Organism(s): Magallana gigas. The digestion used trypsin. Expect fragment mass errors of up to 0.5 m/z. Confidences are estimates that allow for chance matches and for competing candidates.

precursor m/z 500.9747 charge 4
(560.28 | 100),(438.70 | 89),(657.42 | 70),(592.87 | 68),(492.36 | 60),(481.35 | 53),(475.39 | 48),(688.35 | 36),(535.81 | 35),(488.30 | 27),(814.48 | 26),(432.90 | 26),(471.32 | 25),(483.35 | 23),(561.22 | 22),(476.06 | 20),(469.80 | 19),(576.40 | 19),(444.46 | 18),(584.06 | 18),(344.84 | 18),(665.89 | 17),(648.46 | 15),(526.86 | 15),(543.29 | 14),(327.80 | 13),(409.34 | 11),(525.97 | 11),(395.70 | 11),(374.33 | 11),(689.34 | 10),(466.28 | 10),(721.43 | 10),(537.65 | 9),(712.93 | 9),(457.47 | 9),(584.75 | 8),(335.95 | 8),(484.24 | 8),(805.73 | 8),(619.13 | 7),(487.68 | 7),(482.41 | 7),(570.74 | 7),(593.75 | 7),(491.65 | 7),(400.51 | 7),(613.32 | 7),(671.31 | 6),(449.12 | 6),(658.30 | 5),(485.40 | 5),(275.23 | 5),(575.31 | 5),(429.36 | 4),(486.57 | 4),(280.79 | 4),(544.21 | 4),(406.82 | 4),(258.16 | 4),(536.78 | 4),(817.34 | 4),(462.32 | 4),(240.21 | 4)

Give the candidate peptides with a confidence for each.
* HSDGEKTGEENEQGEVQK [99%]

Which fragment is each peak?
y2 275.23 | y3 374.33 | y5 560.28 | y6 688.35 | y6 2+ 344.84 | y7 817.34 | y7 2+ 409.34 | y8 2+ 466.28 | b6 2+ 327.80 | b9 2+ 471.32 | b11 2+ 592.87 | b11 3+ 395.70 | b12 2+ 657.42 | b12 3+ 438.70 | b13 2+ 721.43 | b13 3+ 481.35 | b15 2+ 814.48 | b16 3+ 576.40 | y2-NH3 258.16 | y6-NH3 671.31 | b10-H2O 2+ 526.86 | b12-H2O 2+ 648.46 | b10 2+ or y14 3+ 535.81 | y5-NH3 or b15 3+ 543.29 | y5 13C 561.22 | y6 13C 689.34

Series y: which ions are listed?
y2, y3, y5, y6, y7 and y8.

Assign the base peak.
m/z 560.28, ion y5, the last 5 residues (GEVQK), charge 1+.

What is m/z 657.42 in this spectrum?
The peak at m/z 657.42 is assigned to b12 2+, which represents the first 12 residues (HSDGEKTGEENE), charge 2+.

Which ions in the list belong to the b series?
b6, b9, b11, b12, b13, b15 and b16.